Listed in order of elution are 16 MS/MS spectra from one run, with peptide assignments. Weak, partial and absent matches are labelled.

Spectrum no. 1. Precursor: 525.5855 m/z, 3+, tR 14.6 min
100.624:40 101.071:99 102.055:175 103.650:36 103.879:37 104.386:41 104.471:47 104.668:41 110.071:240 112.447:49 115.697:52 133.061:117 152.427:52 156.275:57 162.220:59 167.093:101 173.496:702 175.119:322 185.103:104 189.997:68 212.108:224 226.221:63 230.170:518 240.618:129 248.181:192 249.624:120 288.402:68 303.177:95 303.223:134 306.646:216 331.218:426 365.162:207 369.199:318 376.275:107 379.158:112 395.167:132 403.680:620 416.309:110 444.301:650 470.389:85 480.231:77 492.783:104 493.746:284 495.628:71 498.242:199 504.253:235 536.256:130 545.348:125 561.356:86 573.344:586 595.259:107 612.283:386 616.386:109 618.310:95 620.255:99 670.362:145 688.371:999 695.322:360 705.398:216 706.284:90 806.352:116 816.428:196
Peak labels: 175.119 y1 +R, 369.199 y2 +H[Carbamidomethyl], 185.103 y2^2, 498.242 y3 +E, 249.624 y3^2, 612.283 y4 +N, 306.646 y4^2, 331.218 b1 +[TMT6plex]-T, 444.301 b2 +L, 573.344 b3 +E, 688.371 b4 +D, 816.428 b5 +Q, 480.231 y3-H2O, 240.618 y3-H2O^2, 595.259 y4-NH3, 695.322 y5-CH4SO, 670.362 b4-H2O, 303.223 a1, 416.309 a2, 545.348 a3, 504.253 parent-CH4SO^3, 101.071 imm Q, 102.055 imm E, 110.071 imm H, 230.170 intact tag
Best hit: [TMT6plex]-TLEDQM[Oxidation]NEH[Carbamidomethyl]R
P(correct): 0.90
Modified residues: a TMT 6/10/11-plex tag on the N-terminus, oxidation on M6 and carbamidomethylation on H9 | Error: -0.7 ppm | Explained intensity: 59% | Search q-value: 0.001 | Order not shown by the fragments: none

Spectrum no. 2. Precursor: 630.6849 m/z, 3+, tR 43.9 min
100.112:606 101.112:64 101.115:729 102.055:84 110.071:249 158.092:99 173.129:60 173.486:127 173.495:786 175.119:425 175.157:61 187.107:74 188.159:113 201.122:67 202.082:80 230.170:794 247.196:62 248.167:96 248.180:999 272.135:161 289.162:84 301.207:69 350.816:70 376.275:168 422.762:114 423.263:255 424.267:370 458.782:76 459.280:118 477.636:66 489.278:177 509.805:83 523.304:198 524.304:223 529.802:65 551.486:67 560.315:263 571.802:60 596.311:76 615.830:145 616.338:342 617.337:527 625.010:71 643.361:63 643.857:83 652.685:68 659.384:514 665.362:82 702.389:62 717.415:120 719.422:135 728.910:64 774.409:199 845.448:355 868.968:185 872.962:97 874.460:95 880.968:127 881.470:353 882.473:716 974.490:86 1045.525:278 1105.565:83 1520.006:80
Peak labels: 175.119 y1 +R, 529.802 y9^2, 615.830 y11^2 +DG, 301.207 b1 +[TMT6plex]-A, 489.278 b3 +TS, 659.384 b5 +VA, 774.409 b6 +D, 158.092 y1-NH3, 230.170 intact tag
Best hit: [TMT6plex]-ATSVADGISQARSQIR picked at isotope +1
P(correct): 0.50

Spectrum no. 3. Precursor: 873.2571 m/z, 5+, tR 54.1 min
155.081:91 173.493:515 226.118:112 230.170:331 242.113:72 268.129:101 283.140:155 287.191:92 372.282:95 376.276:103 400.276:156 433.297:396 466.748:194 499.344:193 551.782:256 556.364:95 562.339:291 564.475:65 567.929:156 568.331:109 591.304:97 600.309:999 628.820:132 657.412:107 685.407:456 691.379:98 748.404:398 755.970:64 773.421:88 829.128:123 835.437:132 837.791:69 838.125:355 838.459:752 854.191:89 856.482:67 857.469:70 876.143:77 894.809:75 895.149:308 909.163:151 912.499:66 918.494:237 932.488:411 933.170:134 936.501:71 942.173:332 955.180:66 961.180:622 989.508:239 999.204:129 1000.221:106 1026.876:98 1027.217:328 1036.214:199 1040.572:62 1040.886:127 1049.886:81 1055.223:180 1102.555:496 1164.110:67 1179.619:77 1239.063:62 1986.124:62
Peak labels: 376.276 y1 +K[TMT6plex], 433.297 y2 +G, 562.339 y3 +E, 691.379 y4 +E, 748.404 y5 +G, 835.437 y6 +S, 932.488 y7 +P, 466.748 y7^2, 989.508 y8 +G, 1102.555 y9 +P[Oxidation], 551.782 y9^2, 600.309 y10^2 +P, 628.820 y11^2 +G, 287.191 b1 +[TMT6plex]-G, 400.276 b2 +L, 499.344 b3 +V, 556.364 b4 +G, 685.407 b5 +E, 838.125 b20^3, 894.809 b22^3 +P[Oxidation]G, 918.494 b23^3 +A, 942.173 b24^3 +A, 961.180 b25^3 +G, 1036.214 b27^3 +PQ, 1055.223 b28^3 +G, 591.304 y10-H2O^2, 372.282 a2, 657.412 a5, 155.081 int(GP), 226.118 int(PQ), 242.113 int(P[Oxidation]GA), 268.129 int(P[Oxidation]GP), 283.140 int(GPQ), 230.170 intact tag, 838.459 b20^3 isotope
Best hit: [TMT6plex]-GLVGEP[Oxidation]GPAGSK[TMT6plex]GESGNK[TMT6plex]GEP[Oxidation]GAAGPQGPP[Oxidation]GPSGEEGK[TMT6plex]
P(correct): 0.60

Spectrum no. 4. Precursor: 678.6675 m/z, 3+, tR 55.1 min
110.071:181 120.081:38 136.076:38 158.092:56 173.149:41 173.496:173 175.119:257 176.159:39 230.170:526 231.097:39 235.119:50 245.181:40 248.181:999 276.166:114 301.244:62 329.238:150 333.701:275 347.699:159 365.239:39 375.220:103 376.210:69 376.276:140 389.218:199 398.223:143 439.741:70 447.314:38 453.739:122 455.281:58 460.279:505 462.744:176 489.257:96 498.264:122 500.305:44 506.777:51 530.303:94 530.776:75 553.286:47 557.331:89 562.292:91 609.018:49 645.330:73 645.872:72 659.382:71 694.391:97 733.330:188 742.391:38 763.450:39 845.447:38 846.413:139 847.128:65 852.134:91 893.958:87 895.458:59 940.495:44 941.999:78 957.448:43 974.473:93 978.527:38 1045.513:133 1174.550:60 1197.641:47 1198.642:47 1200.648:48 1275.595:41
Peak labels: 175.119 y1 +R, 276.166 y2 +T, 329.238 b1 +[TMT6plex]-V, 460.279 b2 +M, 557.331 b3 +P, 694.391 b4 +H, 347.699 b4^2, 398.223 b5^2 +T, 462.744 b6^2 +E, 498.264 b7^2 +A, 562.292 b8^2 +Q, 158.092 y1-NH3, 733.330 y6-CH4SO, 846.413 y7-CH4SO, 974.473 y8-CH4SO, 1045.513 y9-CH4SO, 1174.550 y10-CH4SO, 1275.595 y11-CH4SO, 389.218 b5-H2O^2, 453.739 b6-H2O^2, 489.257 b7-H2O^2, 553.286 b8-H2O^2, 301.244 a1, 110.071 imm H, 230.170 intact tag
Best hit: [TMT6plex]-VMPHTEAQIM[Oxidation]NMETR picked at isotope +1
P(correct): 0.60
Close rivals: [TMT6plex]-VMPHTEAQIMNM[Oxidation]ETR picked at isotope +1 (0.40)
Localization is not certain.

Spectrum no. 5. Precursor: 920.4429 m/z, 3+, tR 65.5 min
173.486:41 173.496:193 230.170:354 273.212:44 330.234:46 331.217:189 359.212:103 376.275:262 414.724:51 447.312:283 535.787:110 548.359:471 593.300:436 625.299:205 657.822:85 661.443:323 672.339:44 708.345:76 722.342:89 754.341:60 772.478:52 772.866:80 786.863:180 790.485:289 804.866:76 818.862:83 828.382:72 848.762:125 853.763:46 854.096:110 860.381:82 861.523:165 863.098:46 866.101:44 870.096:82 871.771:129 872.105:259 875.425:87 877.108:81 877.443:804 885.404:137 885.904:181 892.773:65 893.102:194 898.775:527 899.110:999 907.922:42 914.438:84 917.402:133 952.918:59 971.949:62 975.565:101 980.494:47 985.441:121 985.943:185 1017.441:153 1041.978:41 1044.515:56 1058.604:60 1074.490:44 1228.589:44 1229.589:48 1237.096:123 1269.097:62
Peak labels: 376.275 y1 +K[TMT6plex], 447.312 y2 +A, 548.359 y3 +T, 661.443 y4 +L, 790.485 y5 +E, 861.523 y6 +A, 975.565 y7 +N, 359.212 b1 +[TMT6plex]-E, 772.478 y5-H2O, 1058.604 y8-CH4SO, 331.217 a1, 230.170 intact tag
Best hit: [TMT6plex]-EMTERLEEEEEM[Oxidation]NAELTAK[TMT6plex] picked at isotope +3
P(correct): 0.35
Close rivals: [TMT6plex]-EM[Oxidation]TERLEEEEEMNAELTAK[TMT6plex] picked at isotope +3 (0.30); [TMT6plex]-EM[Oxidation]TERLEEEEEMN[Deamidated]AELTAK[TMT6plex] picked at isotope +2 (0.25)

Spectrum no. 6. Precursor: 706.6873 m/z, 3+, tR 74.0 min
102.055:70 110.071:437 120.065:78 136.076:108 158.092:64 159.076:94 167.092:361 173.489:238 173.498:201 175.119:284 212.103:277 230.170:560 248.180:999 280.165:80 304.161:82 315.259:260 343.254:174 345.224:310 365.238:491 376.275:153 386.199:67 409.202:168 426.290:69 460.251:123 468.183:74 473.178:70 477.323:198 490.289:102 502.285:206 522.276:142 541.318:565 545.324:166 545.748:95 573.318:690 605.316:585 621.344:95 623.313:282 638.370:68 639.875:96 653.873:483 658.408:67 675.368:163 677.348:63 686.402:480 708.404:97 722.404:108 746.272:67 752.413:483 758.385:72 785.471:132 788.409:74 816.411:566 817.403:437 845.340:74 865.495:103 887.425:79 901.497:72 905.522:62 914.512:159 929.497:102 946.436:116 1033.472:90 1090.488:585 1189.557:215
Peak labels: 175.119 y1 +R, 345.224 y3 +VA, 460.251 y4 +D, 623.313 y5 +Y, 409.202 y6^2 +H[Carbamidomethyl], 946.436 y7 +E, 1033.472 y8 +S, 1090.488 y9 +G, 545.748 y9^2, 1189.557 y10 +V, 343.254 b1 +[TMT6plex]-I, 490.289 b2 +M[Oxidation], 605.316 b3 +D, 816.411 b5 +PN, 929.497 b6 +I, 887.425 b13^2, 158.092 y1-NH3, 426.290 b2-CH4SO, 541.318 b3-CH4SO, 638.370 b4-CH4SO, 752.413 b5-CH4SO, 865.495 b6-CH4SO, 315.259 a1, 901.497 a6, 468.183 int(GSEH[Carbamidomethyl]), 473.178 int(H[Carbamidomethyl]YD), 102.055 imm E, 110.071 imm H, 136.076 imm Y, 230.170 intact tag
Best hit: [TMT6plex]-IM[Oxidation]DPNIVGSEH[Carbamidomethyl]YDVAR
P(correct): 0.90
Modified residues: a TMT 6/10/11-plex tag on the N-terminus, oxidation on M2 and carbamidomethylation on H11 | Error: -0.6 ppm | Explained intensity: 49% | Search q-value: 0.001 | Order not shown by the fragments: P4-N5, V14-A15

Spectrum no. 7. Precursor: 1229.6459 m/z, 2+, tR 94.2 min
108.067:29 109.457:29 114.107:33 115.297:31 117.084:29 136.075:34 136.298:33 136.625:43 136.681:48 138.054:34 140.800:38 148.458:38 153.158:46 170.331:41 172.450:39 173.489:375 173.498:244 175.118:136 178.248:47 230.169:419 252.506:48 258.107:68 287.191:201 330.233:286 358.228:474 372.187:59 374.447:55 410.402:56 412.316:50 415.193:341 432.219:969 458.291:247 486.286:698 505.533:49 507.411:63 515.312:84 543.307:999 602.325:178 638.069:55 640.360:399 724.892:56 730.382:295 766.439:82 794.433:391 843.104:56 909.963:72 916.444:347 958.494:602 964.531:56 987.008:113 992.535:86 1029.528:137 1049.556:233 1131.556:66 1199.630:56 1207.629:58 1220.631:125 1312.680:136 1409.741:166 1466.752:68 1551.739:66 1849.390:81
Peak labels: 175.118 y1 +R, 432.219 y4 +P[Oxidation]GS, 602.325 y6 +GI, 730.382 y7 +Q, 916.444 y9 +GE, 1029.528 y10 +I, 1199.630 y12 +GL, 1312.680 y13 +P[Oxidation], 1409.741 y14 +P, 1466.752 y15 +G, 909.963 y19^2, 958.494 y20^2 +P, 987.008 y21^2 +G, 287.191 b1 +[TMT6plex]-G, 358.228 b2 +A, 486.286 b3 +Q, 543.307 b4 +G, 640.360 b5 +P, 794.433 b7 +PG, 992.535 b9 +PT, 1049.556 b10 +G, 415.193 y4-NH3, 330.233 a2, 458.291 a3, 515.312 a4, 766.439 a7, 1220.631 parent-H2O^2, 258.107 int(EQ), 230.169 intact tag
Best hit: [TMT6plex]-GAQGPPGPTGPP[Oxidation]GLIGEQGIP[Oxidation]GSR
P(correct): 0.75

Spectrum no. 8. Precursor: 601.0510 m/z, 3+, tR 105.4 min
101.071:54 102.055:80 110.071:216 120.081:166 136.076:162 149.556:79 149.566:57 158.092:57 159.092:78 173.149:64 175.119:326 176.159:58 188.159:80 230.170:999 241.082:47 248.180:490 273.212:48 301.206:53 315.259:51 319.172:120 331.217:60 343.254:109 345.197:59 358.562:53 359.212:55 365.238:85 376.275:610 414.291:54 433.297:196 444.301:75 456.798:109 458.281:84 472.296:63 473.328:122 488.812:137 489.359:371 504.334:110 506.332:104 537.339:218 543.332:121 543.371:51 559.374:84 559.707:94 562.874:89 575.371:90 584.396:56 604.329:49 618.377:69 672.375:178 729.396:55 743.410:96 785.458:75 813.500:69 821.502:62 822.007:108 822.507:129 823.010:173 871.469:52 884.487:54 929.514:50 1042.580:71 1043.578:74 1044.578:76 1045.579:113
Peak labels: 175.119 y1 +R, 331.217 b1 +[TMT6plex]-T, 444.301 b2 +I, 543.371 b3 +V, 929.514 b6 +EEQ, 158.092 y1-NH3, 101.071 imm Q, 102.055 imm E, 230.170 intact tag
Best hit: [TMT6plex]-TIVEEQLILK[TMT6plex]R picked at isotope +1
P(correct): 0.75

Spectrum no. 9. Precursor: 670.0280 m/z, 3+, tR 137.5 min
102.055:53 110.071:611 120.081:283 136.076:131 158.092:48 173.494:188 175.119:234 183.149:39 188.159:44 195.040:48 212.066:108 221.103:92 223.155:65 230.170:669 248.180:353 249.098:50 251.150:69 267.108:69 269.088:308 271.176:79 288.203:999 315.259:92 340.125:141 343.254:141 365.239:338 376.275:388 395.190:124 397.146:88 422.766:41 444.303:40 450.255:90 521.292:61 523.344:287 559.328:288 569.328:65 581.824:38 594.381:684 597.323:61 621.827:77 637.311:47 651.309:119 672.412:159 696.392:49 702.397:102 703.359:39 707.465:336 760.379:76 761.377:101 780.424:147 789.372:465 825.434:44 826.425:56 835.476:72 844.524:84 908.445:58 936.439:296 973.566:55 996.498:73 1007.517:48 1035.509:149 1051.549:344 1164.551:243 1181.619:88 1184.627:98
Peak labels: 376.275 y1 +K[TMT6plex], 523.344 y2 +F, 594.381 y3 +A, 707.465 y4 +L, 844.524 y5 +H, 422.766 y5^2, 973.566 y6 +E, 789.372 b6, 936.439 b7 +F, 1035.509 b8 +V, 1164.551 b9 +E, 651.309 b10^2 +H, 761.377 a6, 908.445 a7, 1007.517 a8, 102.055 imm E, 110.071 imm H, 120.081 imm F, 136.076 imm Y, 230.170 intact tag
Best hit: [TMT6plex]-N[Ammonia-loss]NGAGYFVEHLAFK[TMT6plex]
P(correct): 0.35
Close rivals: [TMT6plex]-NN[Ammonia-loss]GAGYFVEHLAFK[TMT6plex] (0.35)
Localization is not certain.

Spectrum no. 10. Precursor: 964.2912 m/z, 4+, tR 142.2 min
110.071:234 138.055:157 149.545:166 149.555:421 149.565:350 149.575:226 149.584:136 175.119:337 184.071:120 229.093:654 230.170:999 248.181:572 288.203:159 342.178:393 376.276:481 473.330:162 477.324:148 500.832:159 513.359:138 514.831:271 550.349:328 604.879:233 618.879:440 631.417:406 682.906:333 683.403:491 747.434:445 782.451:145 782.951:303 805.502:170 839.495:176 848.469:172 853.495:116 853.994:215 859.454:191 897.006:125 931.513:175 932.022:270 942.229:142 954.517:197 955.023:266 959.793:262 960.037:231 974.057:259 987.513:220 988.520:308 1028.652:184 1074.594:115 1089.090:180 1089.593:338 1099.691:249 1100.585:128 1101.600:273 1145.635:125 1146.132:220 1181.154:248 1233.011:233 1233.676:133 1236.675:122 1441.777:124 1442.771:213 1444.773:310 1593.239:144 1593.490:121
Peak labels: 376.276 y1 +K[TMT6plex], 477.324 y2 +T, 805.502 y5 +NTL, 631.417 y7^2 +K[TMT6plex]V, 853.495 y11^2, 974.057 y13^2 +LQ, 1089.090 y15^2 +DD, 1145.635 y16^2 +L, 1181.154 y17^2 +A, 1028.652 b5, 514.831 b5^2, 1099.691 b6 +A, 550.349 b6^2, 618.879 b7^2 +H, 683.403 b8^2 +Q[Deamidated], 747.434 b9^2 +Q, 782.951 b10^2 +A, 839.495 b11^2 +L, 897.006 b12^2 +D, 954.517 b13^2 +D, 1236.675 y18-NH3^2, 1101.600 b16-H2O^2, 959.793 parent-H2O^4, 960.037 parent-NH3^4, 110.071 imm H, 230.170 intact tag, 853.994 y11^2 isotope, 955.023 b13^2 isotope, 1089.593 y15^2 isotope, 1146.132 y16^2 isotope
Best hit: [TMT6plex]-K[TMT6plex]ALQEAHQ[Deamidated]QALDDLQAEEDK[TMT6plex]VNTLTK[TMT6plex]
P(correct): 0.65
Close rivals: [TMT6plex]-K[TMT6plex]ALQEAHQQ[Deamidated]ALDDLQAEEDK[TMT6plex]VNTLTK[TMT6plex] (0.35)
Localization is not certain.

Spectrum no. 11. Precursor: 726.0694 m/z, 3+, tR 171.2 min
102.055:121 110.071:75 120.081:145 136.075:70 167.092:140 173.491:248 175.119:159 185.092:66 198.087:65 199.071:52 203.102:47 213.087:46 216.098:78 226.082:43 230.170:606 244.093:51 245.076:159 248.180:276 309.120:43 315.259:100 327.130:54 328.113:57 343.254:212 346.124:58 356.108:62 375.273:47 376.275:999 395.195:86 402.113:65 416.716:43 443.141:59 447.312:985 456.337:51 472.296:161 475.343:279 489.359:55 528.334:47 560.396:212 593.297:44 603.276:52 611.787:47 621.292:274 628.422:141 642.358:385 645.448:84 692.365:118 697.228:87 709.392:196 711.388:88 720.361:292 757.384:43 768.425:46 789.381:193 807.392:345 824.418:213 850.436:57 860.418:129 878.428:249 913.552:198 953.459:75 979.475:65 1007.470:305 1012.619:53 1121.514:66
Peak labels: 175.119 y1 +R, 642.358 y6, 757.384 y7 +D, 343.254 b1 +[TMT6plex]-L, 456.337 b2 +I, 628.422 b4 +TA, 913.552 b7 +IGD, 1012.619 b8 +V, 315.259 a1, 110.071 imm H, 230.170 intact tag
Best hit: [TMT6plex]-LITAIGDVVNH[Carbamidomethyl]DPVVGDR
P(correct): 0.40

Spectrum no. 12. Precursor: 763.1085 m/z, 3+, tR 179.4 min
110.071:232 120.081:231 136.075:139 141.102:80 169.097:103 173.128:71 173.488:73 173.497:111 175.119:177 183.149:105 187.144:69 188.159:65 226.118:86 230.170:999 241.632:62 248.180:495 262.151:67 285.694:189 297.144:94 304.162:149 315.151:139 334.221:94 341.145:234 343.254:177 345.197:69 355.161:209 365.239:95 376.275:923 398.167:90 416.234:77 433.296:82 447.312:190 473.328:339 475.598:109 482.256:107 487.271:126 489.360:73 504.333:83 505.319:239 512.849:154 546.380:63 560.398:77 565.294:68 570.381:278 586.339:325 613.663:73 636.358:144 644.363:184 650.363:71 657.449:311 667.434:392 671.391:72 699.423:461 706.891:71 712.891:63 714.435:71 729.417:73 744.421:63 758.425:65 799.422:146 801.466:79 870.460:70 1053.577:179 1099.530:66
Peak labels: 376.275 y1 +K[TMT6plex], 473.328 y2 +P, 570.381 y3 +P, 285.694 y3^2, 667.434 y4 +P, 334.221 y4^2, 416.234 b2 +[TMT6plex]-AD, 487.271 b3 +A, 586.339 b4 +V, 699.423 b5 +L, 1053.577 b9, 226.118 int(PAG), 341.145 int(PAGD), 355.161 int(PAAD), 565.294 int(PAADLP), 230.170 intact tag
Best hit: [TMT6plex]-ADAVLPAADLPAGDLPPPK[TMT6plex] picked at isotope +1
P(correct): 0.98
Modified residues: a TMT 6/10/11-plex tag on the N-terminus and a TMT 6/10/11-plex tag on K19 | Explained intensity: 47% | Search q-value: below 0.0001 | Order not shown by the fragments: A1-D2, P6-D9, L10-L15

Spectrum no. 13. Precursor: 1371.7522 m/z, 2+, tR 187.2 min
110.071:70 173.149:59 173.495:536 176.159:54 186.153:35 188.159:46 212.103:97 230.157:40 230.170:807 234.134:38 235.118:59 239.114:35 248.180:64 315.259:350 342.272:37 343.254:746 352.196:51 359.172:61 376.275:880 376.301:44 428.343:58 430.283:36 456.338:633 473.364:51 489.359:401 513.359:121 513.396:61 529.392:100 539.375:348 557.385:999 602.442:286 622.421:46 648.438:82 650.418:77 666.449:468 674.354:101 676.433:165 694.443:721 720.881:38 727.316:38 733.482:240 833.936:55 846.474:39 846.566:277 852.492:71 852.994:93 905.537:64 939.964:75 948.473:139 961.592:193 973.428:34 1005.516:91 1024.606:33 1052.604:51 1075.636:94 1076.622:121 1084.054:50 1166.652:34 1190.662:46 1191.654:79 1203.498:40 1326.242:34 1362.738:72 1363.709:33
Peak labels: 376.275 y1 +K[TMT6plex], 489.359 y2 +I, 602.442 y3 +L, 733.482 y4 +M, 846.566 y5 +I, 961.592 y6 +D, 1075.636 y7 +N, 1190.662 y8 +D, 343.254 b1 +[TMT6plex]-I, 456.338 b2 +I, 557.385 b3 +T, 694.443 b4 +H, 905.537 b6 +PN, 1052.604 b7 +F, 1166.652 b8 +N, 833.936 b13^2, 948.473 b15^2 +ND, 1084.054 y17-H2O^2, 539.375 b3-H2O, 676.433 b4-H2O, 939.964 b15-NH3^2, 315.259 a1, 428.343 a2, 529.392 a3, 666.449 a4, 1024.606 a7, 1362.738 parent-NH3^2, 212.103 int(PN), 235.118 int(HP), 239.114 int(TH), 352.196 int(ITH), 359.172 int(PNF), 110.071 imm H, 230.170 intact tag
Best hit: [TMT6plex]-IITHPNFNGNTLDNDIMLIK[TMT6plex] picked at isotope +1
P(correct): 0.60
Close rivals: [TMT6plex]-IITHPNFNGNTLDN[Deamidated]DIMLIK[TMT6plex] (0.30)
The extra dalton could be deamidation or an isotope peak.

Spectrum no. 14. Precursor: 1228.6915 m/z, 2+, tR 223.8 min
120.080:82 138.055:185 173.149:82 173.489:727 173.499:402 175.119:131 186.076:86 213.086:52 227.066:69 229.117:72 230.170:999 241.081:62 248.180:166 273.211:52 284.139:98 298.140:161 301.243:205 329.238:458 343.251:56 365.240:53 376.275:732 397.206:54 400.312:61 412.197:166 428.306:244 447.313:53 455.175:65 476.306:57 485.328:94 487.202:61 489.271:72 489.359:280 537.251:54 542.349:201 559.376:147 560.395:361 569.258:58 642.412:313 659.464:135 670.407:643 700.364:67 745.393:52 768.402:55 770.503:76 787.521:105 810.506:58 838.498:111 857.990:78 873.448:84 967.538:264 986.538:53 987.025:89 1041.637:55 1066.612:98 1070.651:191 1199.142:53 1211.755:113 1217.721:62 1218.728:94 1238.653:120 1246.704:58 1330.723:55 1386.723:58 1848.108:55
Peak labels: 376.275 y1 +K[TMT6plex], 489.359 y2 +I, 560.395 y3 +A, 659.464 y4 +V, 787.521 y5 +Q, 1070.651 y7 +PW, 1217.721 y8 +F, 329.238 b1 +[TMT6plex]-V, 428.306 b2 +V, 485.328 b3 +G, 542.349 b4 +G, 670.407 b5 +Q, 838.498 b7 +PA, 967.538 b8 +E, 1066.612 b9 +V, 1238.653 b11 +GD, 770.503 y5-NH3, 301.243 a1, 400.312 a2, 642.412 a5, 810.506 a7, 229.117 int(EV), 284.139 int(PW), 298.140 int(PAE), 397.206 int(PAEV), 412.197 int(PWQ), 569.258 int(PAEVGD), 120.080 imm F, 230.170 intact tag, 1218.728 y8 isotope
Best hit: [TMT6plex]-VVGGQPAEVGDFPWQVAIK[TMT6plex] picked at isotope +1
P(correct): 0.99
Modified residues: a TMT 6/10/11-plex tag on the N-terminus and a TMT 6/10/11-plex tag on K19 | Explained intensity: 65% | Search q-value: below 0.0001 | Order not shown by the fragments: P6-A7, G10-D11, P13-W14

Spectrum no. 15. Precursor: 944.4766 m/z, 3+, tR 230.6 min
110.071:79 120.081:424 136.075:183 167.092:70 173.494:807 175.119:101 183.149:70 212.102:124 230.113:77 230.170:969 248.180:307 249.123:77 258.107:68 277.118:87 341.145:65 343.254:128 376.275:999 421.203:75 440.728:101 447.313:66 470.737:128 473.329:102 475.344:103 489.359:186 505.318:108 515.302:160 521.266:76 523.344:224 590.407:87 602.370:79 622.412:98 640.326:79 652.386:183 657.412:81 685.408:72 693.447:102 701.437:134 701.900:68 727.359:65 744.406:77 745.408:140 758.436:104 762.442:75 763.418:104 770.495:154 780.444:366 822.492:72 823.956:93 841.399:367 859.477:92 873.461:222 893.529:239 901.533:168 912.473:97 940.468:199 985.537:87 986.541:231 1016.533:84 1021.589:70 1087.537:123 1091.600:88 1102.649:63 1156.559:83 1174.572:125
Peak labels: 376.275 y1 +K[TMT6plex], 523.344 y2 +F, 652.386 y3 +E, 780.444 y4 +Q, 893.529 y5 +I, 1021.589 y6 +Q, 640.326 b5, 727.359 b6 +S, 841.399 b7 +N, 940.468 b8 +V, 1087.537 b9 +F, 1174.572 b10 +S, 762.442 y4-H2O, 763.418 y4-NH3, 1156.559 b10-H2O, 912.473 a8, 120.081 imm F, 230.170 intact tag
Best hit: [TMT6plex]-AD[Dehydrated]GANSNVFSMFEQTQIQEFK[TMT6plex]
P(correct): 0.80

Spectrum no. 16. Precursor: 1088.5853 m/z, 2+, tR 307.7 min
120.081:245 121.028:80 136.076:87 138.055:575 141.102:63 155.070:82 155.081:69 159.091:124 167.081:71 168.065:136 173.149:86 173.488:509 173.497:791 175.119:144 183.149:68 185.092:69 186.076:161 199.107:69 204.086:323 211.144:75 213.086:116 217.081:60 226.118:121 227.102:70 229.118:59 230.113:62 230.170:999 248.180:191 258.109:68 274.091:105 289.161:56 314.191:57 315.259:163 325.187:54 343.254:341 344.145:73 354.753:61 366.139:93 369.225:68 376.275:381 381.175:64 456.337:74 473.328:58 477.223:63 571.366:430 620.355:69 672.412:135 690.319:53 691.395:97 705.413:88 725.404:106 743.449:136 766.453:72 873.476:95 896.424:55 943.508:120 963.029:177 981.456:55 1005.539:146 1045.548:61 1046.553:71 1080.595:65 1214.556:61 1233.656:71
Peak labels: 725.404 y4, 943.508 y6 +AF, 343.254 b1 +[TMT6plex]-L, 456.337 b2 +L, 571.366 b3 +D, 672.412 b4 +T, 743.449 b5 +A, 1005.539 b7 +FD, 1233.656 b9 +LD, 315.259 a1, 344.145 int(DLD), 691.395 int(DAFK[TMT6plex]), 120.081 imm F, 230.170 intact tag
Best hit: [TMT6plex]-LLDTAFDLDAFK[TMT6plex]N[Deamidated]FS
P(correct): 0.85
Modified residues: a TMT 6/10/11-plex tag on the N-terminus, a TMT 6/10/11-plex tag on K12 and deamidation on N13 | Error: +2.5 ppm | Explained intensity: 33% | Order not shown by the fragments: F6-D7, L8-D9, A10-F11, K12-S15

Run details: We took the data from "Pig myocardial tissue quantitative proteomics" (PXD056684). organism=Sus scrofa domesticus. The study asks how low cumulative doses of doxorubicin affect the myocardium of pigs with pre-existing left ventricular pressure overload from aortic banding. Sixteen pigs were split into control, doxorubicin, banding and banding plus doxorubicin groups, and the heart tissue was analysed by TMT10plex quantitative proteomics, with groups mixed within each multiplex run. Sample details: strain: Large White; material: myocardial tissue. The proteins underwent trypsin digestion. Data were collected with HCD fragmentation on Orbitrap Fusion.